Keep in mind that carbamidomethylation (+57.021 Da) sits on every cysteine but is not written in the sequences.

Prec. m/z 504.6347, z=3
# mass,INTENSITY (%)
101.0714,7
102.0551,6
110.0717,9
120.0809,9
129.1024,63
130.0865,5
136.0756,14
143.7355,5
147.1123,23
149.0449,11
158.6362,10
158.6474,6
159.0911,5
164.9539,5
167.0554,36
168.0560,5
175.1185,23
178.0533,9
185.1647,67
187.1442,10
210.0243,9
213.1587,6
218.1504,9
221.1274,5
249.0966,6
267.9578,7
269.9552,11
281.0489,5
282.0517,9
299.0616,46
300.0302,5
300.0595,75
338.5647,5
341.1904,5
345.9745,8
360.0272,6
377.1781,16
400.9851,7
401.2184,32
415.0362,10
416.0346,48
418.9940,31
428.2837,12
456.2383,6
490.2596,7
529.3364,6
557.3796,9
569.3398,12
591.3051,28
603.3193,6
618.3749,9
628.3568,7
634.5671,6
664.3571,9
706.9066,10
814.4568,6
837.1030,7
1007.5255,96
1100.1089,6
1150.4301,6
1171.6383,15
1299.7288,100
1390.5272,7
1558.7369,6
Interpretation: VIKPIM(ox)DGLTPIAK
Conf.: confident, 99%
Modified residues: oxidation on M6
Molecular formula: C69H122N16O19S
Calculated monoisotopic mass: 1510.8793 Da
Precursor mass error: +2.0 ppm
Matched intensity: 30%
Bond coverage: 8 of 13
Protein's organism: Escherichia coli
Observed mass: 1510.882 Da
Peaks accounted for: 129.1024 (y(1)-H2O), 130.0865 (y(1)-NH3), 147.1123 (y(1)), 185.1647 (a(2)), 213.1587 (b(2)), 218.1504 (y(2)), 428.2837 (y(4)), 529.3364 (y(5)), 706.9066 (y(13)++), 814.4568 (y(8)), 1171.6383 (y(11)), 1299.7288 (y(12))

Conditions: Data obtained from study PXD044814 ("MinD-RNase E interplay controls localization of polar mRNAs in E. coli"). The biological material was derived from Escherichia coli. The sample: strain: chi1488 (minicell-producing); material: minicells (cell poles); extract: anti-GFP pull-down of MS2-GFP-bound RNA, on-bead tryptic digest. Enzymatic digestion was performed using trypsin. Measurements were performed with Q Exactive Plus as the instrument. Note that fragments of known charge are reported as if singly charged.